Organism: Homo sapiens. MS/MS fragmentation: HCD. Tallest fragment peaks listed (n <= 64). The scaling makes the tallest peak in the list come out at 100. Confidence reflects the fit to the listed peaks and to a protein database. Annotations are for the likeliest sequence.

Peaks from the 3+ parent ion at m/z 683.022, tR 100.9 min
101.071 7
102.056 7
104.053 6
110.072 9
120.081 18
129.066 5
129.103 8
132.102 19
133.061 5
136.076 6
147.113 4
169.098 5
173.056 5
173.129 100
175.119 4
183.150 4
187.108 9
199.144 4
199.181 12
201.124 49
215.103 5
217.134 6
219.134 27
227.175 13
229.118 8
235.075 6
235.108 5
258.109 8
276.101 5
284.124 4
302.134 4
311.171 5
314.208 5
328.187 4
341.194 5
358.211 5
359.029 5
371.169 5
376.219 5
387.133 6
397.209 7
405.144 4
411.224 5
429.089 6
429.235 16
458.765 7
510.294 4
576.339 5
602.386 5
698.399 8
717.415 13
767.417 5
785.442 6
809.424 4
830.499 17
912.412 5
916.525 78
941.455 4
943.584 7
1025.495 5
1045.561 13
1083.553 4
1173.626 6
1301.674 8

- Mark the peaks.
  {"132.102": "y1", "219.134": "y2", "576.339": "y5", "916.525": "y8", "458.765": "y8++", "1045.561": "y9", "1173.626": "y10", "1301.674": "y12", "201.124": "b2", "314.208": "b3", "429.235": "b4", "358.211": "y6-NH3++", "411.224": "b4-H2O", "510.294": "b5-H2O", "173.129": "a2", "129.066": "GA internal", "169.098": "VS-H2O internal", "187.108": "VS internal", "199.181": "IL-CO internal", "215.103": "DV internal", "227.175": "IL internal", "229.118": "LD internal", "235.108": "FS internal", "258.109": "QE internal", "276.101": "SMG internal", "284.124": "DVS-H2O internal", "302.134": "DVS internal", "328.187": "LDV internal", "341.194": "PSR internal", "698.399": "PSRPLF internal", "101.071": "immonium Q", "102.056": "immonium E", "104.053": "immonium M", "120.081": "immonium F"}

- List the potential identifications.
  SILDVSMGAQEPSRPLFSL
Estimated probability: 0.99

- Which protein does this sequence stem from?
  Tumor necrosis factor alpha-induced protein 2 (TNFAIP2, Q03169), residues 632 to 650.

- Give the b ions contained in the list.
  b2, b3 and b4.

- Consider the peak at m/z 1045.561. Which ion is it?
  It is y9 at m/z 1045.561: the last 9 residues (EPSRPLFSL), charge 1+.

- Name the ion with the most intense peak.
  m/z 173.129 is labelled a2, which refers to the first 2 residues (SI), charge 1+, minus CO.